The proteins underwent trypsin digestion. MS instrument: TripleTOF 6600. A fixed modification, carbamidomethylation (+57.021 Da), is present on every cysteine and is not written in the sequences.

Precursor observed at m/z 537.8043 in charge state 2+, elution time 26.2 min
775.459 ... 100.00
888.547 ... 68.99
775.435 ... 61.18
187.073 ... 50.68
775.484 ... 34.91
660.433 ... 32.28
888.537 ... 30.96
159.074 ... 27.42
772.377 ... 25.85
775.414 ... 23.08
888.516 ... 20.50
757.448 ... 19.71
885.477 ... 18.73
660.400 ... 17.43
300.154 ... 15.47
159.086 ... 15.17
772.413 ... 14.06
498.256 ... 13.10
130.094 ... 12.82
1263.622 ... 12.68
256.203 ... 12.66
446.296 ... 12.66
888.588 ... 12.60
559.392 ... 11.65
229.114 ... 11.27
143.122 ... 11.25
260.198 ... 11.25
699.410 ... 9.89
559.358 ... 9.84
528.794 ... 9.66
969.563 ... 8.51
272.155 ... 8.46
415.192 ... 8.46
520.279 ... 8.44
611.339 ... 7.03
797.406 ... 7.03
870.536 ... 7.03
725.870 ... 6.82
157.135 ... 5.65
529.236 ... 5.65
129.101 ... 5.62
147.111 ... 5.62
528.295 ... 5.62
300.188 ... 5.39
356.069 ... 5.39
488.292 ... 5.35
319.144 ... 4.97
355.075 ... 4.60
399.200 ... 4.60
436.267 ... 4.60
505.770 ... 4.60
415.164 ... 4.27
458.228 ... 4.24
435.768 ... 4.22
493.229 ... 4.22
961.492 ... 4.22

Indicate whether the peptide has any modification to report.
No, nothing to report.

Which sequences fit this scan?
DAIDTISVIK
Probability correct: 0.99

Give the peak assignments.
y(1) 147.111, a(2) 159.074, b(2) 187.073, y(2) 260.198, b(3) 300.154, y(8)-18(2+) 435.768, y(8)-17(2+) 436.267, y(4) 446.296, parent-18(2+) 528.794, y(5) 559.392, y(6) 660.433, y(7)-18 757.448, y(7) 775.459, b(8)-18 797.406, y(8)-18 870.536, y(8) 888.537

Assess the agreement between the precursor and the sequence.
The expected m/z is 537.8057, making the error -2.6 ppm.

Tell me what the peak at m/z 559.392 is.
For m/z 559.392, the assignment is y(5): the last 5 residues (ISVIK), charge 1+.

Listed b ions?
b2 and b3.